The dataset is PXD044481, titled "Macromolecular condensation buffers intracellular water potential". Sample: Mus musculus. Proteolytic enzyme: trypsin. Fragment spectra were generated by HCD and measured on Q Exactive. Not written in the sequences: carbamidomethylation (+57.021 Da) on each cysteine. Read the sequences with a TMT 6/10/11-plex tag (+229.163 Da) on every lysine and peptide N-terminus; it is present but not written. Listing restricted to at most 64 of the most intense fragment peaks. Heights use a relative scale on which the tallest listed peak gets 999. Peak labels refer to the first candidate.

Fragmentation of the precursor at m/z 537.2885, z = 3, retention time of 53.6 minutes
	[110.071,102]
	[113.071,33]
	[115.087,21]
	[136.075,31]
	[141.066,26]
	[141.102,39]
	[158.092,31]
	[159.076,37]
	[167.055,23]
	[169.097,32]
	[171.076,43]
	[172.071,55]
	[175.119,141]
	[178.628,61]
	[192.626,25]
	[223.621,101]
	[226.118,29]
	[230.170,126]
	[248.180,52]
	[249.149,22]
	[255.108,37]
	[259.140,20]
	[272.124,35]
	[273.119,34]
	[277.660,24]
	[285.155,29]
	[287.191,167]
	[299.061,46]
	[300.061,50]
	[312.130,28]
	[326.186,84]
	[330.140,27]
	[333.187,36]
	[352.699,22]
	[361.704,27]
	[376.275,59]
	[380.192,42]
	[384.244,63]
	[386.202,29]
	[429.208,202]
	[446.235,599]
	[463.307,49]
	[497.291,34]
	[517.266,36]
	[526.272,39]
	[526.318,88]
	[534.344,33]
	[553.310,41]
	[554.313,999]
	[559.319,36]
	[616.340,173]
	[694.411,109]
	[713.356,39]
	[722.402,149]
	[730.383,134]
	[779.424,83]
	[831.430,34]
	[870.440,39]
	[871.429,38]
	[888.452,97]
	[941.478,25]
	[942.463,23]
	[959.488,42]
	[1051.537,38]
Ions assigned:
175.119 → y1
333.187 → y3
446.235 → y4
223.621 → y4 2+
559.319 → y5
616.340 → y6
730.383 → y7
831.430 → y8
888.452 → y9
959.488 → y10
287.191 → b1
384.244 → b2
497.291 → b3
554.313 → b4
722.402 → b6
779.424 → b7
1051.537 → b10
158.092 → y1-NH3
259.140 → y2-NH3
429.208 → y4-NH3
713.356 → y7-NH3
870.440 → y9-H2O
871.429 → y9-NH3
941.478 → y10-H2O
942.463 → y10-NH3
526.318 → a4
694.411 → a6
141.066 → int(GT-H2O)
141.102 → int(PA-CO)
159.076 → int(GT)
169.097 → int(PA)
171.076 → int(P(+15.99)G)
172.071 → int(NG)
226.118 → int(GPA)
255.108 → int(GTN-H2O)
272.124 → int(P(+15.99)GT)
273.119 → int(GTN)
285.155 → int(NGI)
330.140 → int(GTNG)
386.202 → int(TNGI)
230.170 → whole tag
Possible sequences: {"GPP(+15.99)GPAGTNGIP(+15.99)GTR": "probable, 90%"}
Theoretical neutral mass: 1608.8423 Da; Precursor mass error: +0.9 ppm; Explained intensity: 81%; Order not shown by the fragments: G13-T14